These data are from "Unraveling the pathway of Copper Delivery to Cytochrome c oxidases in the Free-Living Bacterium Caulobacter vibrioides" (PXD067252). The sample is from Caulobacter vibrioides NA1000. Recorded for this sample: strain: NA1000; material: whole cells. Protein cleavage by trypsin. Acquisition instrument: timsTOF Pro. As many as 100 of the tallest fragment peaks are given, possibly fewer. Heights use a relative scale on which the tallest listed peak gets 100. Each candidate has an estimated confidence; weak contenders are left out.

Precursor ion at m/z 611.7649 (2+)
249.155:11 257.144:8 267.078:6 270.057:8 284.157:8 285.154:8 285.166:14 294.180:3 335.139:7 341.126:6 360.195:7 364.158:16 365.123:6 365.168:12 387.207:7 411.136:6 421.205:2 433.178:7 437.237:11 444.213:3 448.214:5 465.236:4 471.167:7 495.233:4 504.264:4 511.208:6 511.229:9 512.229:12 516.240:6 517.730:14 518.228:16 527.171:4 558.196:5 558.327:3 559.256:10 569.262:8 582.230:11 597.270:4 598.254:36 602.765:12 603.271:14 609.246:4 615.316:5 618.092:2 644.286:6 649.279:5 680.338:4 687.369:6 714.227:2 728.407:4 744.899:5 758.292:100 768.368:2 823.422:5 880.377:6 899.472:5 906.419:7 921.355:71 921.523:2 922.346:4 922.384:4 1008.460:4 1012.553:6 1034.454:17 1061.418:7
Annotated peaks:
364.158,y3 +C(cam)GK
511.229,y4 +F
598.254,y5 +S
758.292,y6 +C(cam)
921.355,y7 +Y
1034.454,y8 +L
517.730,y8++
465.236,b4
284.157,b3-H2O
437.237,a4
602.765,precursor-H2O++
365.123,int. FC(cam)G
558.196,int. YC(cam)SF
518.228,y8++ isotope
603.271,precursor-H2O++ isotope
Top candidate: STLYC(cam)SFC(cam)GK
Match confidence: high, 99%
PTMs: carbamidomethylation on C5 and carbamidomethylation on C8 | Chemical formula: C52H79N13O17S2 | Theoretical neutral mass: 1221.5158 Da | Matched intensity: 54% | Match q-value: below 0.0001 | Protein: ATP-dependent Clp protease ATP-binding subunit ClpX (clpX, B8GX14) | Residues whose order the peaks leave open: S1-T2, C8-K10